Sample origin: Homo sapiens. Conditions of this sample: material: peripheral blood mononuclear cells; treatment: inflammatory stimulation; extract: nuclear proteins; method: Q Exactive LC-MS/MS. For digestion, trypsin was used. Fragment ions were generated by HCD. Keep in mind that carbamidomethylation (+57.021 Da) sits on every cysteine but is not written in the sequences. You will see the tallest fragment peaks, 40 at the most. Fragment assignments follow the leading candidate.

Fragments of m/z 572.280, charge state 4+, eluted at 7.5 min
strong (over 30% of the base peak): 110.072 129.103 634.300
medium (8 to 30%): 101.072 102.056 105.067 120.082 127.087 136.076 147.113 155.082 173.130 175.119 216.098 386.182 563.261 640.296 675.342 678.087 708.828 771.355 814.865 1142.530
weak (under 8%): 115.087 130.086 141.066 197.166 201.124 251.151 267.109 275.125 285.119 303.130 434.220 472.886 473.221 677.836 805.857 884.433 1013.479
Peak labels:
101.072	imm. Q
102.056	imm. E
110.072	imm. H
173.130	internal-LS-CO
175.119	y1
201.124	internal-LS
251.151	internal-LH
267.109	internal-HE
275.125	internal-HH
386.182	y6^2
434.220	y3
472.886	y11^3
473.221	y11^3 13C
563.261	y4
634.300	y5
640.296	y10^2
708.828	y11^2
771.355	y6
805.857	y13-H2O^2
814.865	y13^2
884.433	y7
1013.479	y8
1142.530	y9
Candidate peptides:
- KLSQ[+0.9840]SLPDHHEELHAEQMR 0.80
- KLSQSLPDHHEELHAEQMR via the M+1 peak 0.15
The 1 Da shift has two readings: isotope or deamidation.
Protein match: Nesprin-1 (SYNE1, Q8NF91); Position in protein: 7695-7713; Protein's organism: Homo sapiens; Neutral mass: 2285.091 Da